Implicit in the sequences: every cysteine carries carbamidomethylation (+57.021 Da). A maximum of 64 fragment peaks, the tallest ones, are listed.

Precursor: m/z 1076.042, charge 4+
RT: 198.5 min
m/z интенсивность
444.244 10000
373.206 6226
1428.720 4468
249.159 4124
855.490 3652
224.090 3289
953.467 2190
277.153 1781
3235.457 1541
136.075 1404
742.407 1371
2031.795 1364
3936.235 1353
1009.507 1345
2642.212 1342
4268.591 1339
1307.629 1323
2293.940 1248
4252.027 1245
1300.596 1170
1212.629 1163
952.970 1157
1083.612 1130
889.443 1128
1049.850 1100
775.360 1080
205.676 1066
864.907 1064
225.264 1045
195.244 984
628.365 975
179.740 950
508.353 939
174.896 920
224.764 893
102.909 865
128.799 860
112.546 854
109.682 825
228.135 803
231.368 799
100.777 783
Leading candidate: YITSLNEDSTVHGFLVQLPLDSENSINTEEVINAIAPEK isolated at M+1
ID confidence: toss-up, 50%
Could also be: YITSLNEDSTVHGFLVQLPLDSENSIN[Deamidated]TEEVINAIAPEK - long shot, 35%
A deamidated peptide is hard to tell from a heavier isotope of the unmodified one.
Source protein: C-1-tetrahydrofolate synthase, cytoplasmic (MTHFD1, P11586)
Residues: 84-122
Taxon: Homo sapiens
Neutral mass: 4300.139 Da (M+1 peak)
Fragment annotation for the first candidate: 136.075 Imm-Y, 228.135 int. LN, 249.159 a2, 277.153 b2, 373.206 y3, 444.244 y4, 628.365 y6, 742.407 y7, 855.490 y8, 952.970 b17(2+), 953.467 b17(2+) M+1, 1009.507 b18(2+)

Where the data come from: Species: Homo sapiens. Protein digestion was performed with trypsin. Ion dissociation was performed by HCD.